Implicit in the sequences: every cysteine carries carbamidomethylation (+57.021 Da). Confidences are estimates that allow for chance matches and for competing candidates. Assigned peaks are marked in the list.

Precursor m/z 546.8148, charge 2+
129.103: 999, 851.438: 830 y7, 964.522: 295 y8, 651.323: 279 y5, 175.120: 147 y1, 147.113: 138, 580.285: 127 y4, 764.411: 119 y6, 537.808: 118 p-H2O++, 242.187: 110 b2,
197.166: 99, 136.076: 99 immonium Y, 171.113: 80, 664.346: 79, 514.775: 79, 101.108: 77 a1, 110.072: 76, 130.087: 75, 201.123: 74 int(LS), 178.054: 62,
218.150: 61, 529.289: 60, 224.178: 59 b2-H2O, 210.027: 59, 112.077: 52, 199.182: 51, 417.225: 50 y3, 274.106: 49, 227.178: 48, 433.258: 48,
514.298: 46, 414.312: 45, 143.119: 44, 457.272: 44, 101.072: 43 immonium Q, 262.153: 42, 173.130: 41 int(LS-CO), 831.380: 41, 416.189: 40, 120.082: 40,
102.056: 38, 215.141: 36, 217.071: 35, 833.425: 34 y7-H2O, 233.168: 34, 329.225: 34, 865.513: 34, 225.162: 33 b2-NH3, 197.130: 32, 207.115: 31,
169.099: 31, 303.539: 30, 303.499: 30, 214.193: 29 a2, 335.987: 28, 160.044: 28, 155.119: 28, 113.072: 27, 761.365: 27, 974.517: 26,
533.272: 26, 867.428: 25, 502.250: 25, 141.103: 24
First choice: KLSIAYQNR
Assignment confidence: 0.99
Calculated mass: 1091.6087 Da | Bonds covered: 7 of 8 | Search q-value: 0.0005 | Measured neutral mass: 1091.615 Da | Order not fixed by the main ion series: Q7-N8

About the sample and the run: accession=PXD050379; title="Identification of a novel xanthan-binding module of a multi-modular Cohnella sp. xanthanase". Source organism: Cohnella sp. Conditions of this sample: strain: 56 VKM B-36720; genome: JAZDQE000000000; material: culture supernatant (secretome); extract: in-gel tryptic digest. Cleaved with trypsin. Instrument: Q Exactive HF; fragmentation: HCD.